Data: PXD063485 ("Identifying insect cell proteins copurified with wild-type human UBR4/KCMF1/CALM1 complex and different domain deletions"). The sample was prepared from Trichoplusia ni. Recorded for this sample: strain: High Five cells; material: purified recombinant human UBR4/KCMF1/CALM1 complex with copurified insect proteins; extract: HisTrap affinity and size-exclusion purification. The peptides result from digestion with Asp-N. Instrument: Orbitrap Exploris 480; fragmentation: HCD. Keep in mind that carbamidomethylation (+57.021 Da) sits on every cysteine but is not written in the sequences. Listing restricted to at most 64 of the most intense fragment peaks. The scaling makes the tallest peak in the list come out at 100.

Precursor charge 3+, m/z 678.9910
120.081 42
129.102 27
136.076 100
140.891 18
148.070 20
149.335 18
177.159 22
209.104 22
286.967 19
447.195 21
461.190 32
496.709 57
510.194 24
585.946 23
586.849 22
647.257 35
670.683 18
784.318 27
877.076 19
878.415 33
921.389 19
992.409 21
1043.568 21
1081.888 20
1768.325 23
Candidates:
* DDAAHHHHAPLKYNFYV | high
Elemental formula: C94H127N27O25
Mass error: +0.8 ppm
Explained intensity: 57%
Backbone bonds with an ion: 5 of 16
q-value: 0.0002
Species: Trichoplusia ni
Order not shown by the fragments: D1-H5, P10-V17
Peak labels: immonium Y at 136.076; b9++ at 496.709; immonium F at 120.081; b6 at 647.257; b8++ at 461.190; b7 at 784.318; b5 at 510.194; int. AH at 209.104; b9 at 992.409; y8 at 1043.568; b8 at 921.389